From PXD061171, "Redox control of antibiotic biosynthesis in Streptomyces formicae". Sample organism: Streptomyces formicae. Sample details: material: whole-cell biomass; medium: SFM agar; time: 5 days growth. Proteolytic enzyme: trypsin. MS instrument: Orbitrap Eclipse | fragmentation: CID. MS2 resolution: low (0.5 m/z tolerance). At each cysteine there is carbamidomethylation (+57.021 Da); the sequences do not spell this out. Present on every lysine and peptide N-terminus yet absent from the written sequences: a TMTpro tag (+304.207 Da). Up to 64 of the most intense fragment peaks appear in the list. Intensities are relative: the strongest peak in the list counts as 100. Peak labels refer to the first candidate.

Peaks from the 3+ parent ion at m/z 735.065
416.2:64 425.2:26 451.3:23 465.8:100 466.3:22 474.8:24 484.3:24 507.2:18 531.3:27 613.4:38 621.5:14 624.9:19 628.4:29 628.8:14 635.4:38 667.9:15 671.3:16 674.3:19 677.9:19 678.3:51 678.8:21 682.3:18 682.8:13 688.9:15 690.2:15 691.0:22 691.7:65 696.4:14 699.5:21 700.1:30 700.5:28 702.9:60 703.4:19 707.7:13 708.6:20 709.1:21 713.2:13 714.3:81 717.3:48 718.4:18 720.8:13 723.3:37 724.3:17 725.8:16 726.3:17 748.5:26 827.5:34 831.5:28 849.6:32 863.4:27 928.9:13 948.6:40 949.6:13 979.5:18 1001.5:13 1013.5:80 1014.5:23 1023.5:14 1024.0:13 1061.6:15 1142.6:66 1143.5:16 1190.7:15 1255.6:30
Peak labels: y4+ = 484.3; y5+ = 613.4; y6+ = 714.3; y7+ = 827.5; y9+ = 1013.5; y9++ = 507.2; y10+ = 1142.6; y11+ = 1255.6; y11++ = 628.4; y12++ = 678.3; b4+ = 635.4; b5+ = 748.5; b6+ = 849.6; b7+ = 948.6; b8+ = 1061.6; b9+ = 1190.7; b11++ = 688.9; b16++ = 979.5; y4-H2O+ = 466.3; b6-H2O+ = 831.5; a2+ = 451.3; b7+ 13C = 949.6; y9+ 13C = 1014.5; y10+ 13C = 1143.5
Call: SSGVLTVLEGELTEHTAR
ID confidence: firm, 99%
Chemical formula: C88[13C]7H160N24[15N]2O33
Calculated monoisotopic mass: 2202.1817 Da
Matched intensity: 44%
Bond coverage: 11 of 17
From protein: Cysteine dioxygenase (KY5_3200, A0A291Q9H8)
Taxon: Streptomyces formicae
Neutral mass: 2202.173 Da
Order taken from the database: S1-V4, G10-E11, H15-T16, A17-R18